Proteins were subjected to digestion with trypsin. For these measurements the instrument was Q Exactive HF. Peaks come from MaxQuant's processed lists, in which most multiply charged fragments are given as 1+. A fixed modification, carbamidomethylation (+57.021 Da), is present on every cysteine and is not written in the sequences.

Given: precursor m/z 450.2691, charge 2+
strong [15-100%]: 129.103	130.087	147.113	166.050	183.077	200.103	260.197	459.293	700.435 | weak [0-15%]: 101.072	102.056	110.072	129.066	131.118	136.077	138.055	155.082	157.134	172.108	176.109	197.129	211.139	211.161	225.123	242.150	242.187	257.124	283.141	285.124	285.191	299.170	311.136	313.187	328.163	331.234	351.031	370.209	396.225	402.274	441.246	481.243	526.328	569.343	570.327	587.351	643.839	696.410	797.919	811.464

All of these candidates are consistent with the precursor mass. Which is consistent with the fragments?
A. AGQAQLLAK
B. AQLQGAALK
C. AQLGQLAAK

Final answer: B, AQLQGAALK. In terms of matched b and y ions, the counts are 5 for A, 10 for B and 7 for C.

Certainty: very strong, 99%
Identified fragments:
* 147.113 = y1
* 260.197 = y2
* 331.234 = y3
* 402.274 = y4
* 459.293 = y5
* 587.351 = y6
* 700.435 = y7
* 200.103 = b2
* 313.187 = b3
* 441.246 = b4
* 129.103 = y1-H2O
* 130.087 = y1-NH3
* 242.187 = y2-H2O
* 570.327 = y6-NH3
* 811.464 = y8-NH3
* 183.077 = b2-NH3
* 481.243 = b5-NH3
* 172.108 = a2
* 285.191 = a3
* 129.066 = int GA
* 242.150 = int QL
* 257.124 = int QGA
* 299.170 = int LQG
* 328.163 = int QGAA
* 370.209 = int QLQ
* 101.072 = immonium Q